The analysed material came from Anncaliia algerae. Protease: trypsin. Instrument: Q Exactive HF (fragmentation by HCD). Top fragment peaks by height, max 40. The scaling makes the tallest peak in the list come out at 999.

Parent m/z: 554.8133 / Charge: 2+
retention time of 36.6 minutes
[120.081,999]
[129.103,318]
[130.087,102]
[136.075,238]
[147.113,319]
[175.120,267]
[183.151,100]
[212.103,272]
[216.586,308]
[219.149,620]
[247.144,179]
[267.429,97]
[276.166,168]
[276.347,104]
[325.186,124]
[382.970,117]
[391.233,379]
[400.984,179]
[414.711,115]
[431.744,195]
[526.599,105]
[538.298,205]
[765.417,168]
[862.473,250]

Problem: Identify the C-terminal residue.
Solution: Residue: lysine (K).

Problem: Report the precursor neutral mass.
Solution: A neutral mass of 1107.612 Da follows from (m/z − 1.00728) × 2.

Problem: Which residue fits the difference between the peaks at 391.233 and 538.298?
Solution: The gap is 147.065, which matches phenylalanine (F), residue mass 147.068.

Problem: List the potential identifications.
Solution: FVPNIFPFK
Match probability: 99%

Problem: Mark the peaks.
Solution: 147.113 -> y1, 391.233 -> y3, 538.298 -> y4, 765.417 -> y6, 862.473 -> y7, 431.744 -> y7 2+, 247.144 -> b2, 129.103 -> y1-H2O, 130.087 -> y1-NH3, 219.149 -> a2, 212.103 -> PN internal, 325.186 -> PNI internal, 120.081 -> immonium F

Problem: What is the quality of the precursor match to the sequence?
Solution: The calculated m/z comes out at 554.8131, for an error of +0.3 ppm.

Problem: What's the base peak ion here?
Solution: What appears at m/z 120.081 is immonium F, namely the immonium ion of phenylalanine.

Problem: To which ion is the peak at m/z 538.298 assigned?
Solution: The peak at m/z 538.298 comes from y4, that is, the last 4 residues (FPFK), charge 1+.

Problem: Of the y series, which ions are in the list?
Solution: y1, y3, y4, y6 and y7.